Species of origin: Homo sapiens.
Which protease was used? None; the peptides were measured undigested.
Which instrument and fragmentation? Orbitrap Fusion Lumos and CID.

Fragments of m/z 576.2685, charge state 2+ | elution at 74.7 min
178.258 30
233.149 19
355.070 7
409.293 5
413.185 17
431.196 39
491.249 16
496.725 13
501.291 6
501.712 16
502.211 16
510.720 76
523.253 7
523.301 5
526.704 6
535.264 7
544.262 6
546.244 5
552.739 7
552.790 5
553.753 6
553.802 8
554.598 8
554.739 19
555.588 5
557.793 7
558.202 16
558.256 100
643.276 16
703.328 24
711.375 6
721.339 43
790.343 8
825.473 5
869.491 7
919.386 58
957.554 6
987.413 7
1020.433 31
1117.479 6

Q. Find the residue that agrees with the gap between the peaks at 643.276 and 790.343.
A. Gap: 147.067 | Match: phenylalanine (F) | Residue mass: 147.068

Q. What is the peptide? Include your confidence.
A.
  M[+15.9949]PSVPDFETL (0.99)

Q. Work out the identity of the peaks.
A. 919.386 = b8, 721.339 = y6, 431.196 = b4, 1020.433 = b9, 703.328 = y6-H2O, 233.149 = y2, 413.185 = b4-H2O, 643.276 = b6, 491.249 = y4-H2O, 790.343 = b7

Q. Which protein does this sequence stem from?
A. COP9 signalosome complex subunit 3 (COPS3, Q9UNS2), residues 68 to 77.

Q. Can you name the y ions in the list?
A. y2 and y6.